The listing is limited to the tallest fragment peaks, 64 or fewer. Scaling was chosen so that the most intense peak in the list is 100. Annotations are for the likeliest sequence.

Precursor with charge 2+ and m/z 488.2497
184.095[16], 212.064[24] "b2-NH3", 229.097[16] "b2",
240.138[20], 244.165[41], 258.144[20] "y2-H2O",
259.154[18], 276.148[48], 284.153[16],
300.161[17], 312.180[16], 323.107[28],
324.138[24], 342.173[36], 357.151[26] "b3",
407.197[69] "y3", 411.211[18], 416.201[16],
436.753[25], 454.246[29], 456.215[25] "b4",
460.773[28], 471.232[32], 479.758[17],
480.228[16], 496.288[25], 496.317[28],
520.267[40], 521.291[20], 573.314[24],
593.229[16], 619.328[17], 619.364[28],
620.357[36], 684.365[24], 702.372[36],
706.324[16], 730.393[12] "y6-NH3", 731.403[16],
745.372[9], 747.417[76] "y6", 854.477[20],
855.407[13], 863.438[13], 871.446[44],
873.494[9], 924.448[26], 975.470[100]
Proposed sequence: NNQVIMEK, fairly confident, 90%
Explained intensity: 21%
Bonds covered: 4 of 7
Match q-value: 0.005
Species: Helicobacter pylori
Observed mass: 974.485 Da

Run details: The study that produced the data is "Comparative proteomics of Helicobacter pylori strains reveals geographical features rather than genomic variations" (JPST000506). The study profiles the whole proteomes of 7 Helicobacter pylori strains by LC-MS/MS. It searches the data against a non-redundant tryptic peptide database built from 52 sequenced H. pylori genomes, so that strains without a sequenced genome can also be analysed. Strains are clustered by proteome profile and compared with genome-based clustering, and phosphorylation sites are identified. The sample: organism: Helicobacter pylori. enzyme=trypsin.